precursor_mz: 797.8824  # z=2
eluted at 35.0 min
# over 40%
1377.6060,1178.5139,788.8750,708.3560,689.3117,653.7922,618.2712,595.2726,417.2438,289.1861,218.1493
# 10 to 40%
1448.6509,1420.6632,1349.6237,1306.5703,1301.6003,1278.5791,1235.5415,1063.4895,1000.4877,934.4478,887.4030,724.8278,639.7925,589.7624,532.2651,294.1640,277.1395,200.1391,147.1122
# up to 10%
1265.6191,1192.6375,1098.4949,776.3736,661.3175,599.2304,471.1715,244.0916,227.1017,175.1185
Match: HRWDLPEEDGAAAK (prob. 99%)
Modifications: none
Theoretical neutral mass: 1593.7536 Da
Mass error: -2.1 ppm
Intensity explained: 96%
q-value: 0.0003
Peak annotations: 147.1122 -> y1, 218.1493 -> y2, 289.1861 -> y3, 417.2438 -> y5, 532.2651 -> y6, 661.3175 -> y7, 887.4030 -> y9, 1000.4877 -> y10, 1301.6003 -> y12, 294.1640 -> b2, 595.2726 -> b4, 708.3560 -> b5, 934.4478 -> b7, 1063.4895 -> b8, 1178.5139 -> b9, 589.7624 -> b9++, 1235.5415 -> b10, 618.2712 -> b10++, 1306.5703 -> b11, 653.7922 -> b11++, 1377.6060 -> b12, 689.3117 -> b12++, 1448.6509 -> b13, 724.8278 -> b13++, 200.1391 -> y2-H2O, 1098.4949 -> y11-NH3, 277.1395 -> b2-NH3, 1278.5791 -> a11, 1349.6237 -> a12, 1420.6632 -> a13, 788.8750 -> precursor-H2O++, 227.1017 -> internal PE, 244.0916 -> internal DGA, 471.1715 -> internal PEED, 599.2304 -> internal PEEDGA

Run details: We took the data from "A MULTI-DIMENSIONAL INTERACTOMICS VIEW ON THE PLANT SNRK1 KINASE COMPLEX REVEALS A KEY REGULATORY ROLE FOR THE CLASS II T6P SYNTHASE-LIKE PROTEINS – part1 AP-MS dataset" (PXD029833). The sample comes from Arabidopsis thaliana. The protease used was trypsin.